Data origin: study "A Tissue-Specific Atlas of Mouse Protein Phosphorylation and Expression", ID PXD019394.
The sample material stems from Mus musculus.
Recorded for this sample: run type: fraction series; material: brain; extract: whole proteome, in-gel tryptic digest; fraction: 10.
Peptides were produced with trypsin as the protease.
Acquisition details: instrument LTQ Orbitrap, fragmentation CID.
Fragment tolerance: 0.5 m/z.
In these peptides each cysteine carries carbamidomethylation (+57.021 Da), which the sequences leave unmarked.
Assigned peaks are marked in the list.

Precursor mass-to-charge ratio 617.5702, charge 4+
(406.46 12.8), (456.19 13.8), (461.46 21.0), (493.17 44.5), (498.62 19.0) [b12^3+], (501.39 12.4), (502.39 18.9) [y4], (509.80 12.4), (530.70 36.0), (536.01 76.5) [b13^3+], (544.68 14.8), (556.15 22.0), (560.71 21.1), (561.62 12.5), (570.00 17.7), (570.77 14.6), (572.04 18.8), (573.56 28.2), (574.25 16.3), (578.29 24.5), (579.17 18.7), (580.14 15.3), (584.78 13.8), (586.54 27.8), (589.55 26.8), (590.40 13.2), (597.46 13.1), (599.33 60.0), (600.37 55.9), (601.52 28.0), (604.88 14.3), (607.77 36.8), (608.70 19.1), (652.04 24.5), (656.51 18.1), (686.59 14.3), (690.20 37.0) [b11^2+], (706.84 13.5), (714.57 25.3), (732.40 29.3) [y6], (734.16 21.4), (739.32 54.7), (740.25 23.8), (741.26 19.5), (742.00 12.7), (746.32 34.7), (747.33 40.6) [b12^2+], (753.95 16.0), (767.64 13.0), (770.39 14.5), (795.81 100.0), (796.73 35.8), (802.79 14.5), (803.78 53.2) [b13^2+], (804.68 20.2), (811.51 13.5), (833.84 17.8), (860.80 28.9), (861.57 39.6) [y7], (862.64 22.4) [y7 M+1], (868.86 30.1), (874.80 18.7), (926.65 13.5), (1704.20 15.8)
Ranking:
* ICKPLHELIM[+15.9949]QLLEETPEEK isolated at M+1 (0.50)
* ICKPLHELIM[+15.9949]Q[+0.9840]LLEETPEEK (0.10)
The 1 Da shift has two readings: isotope or deamidation.
Neutral mass: 2466.252 Da (M+1 peak)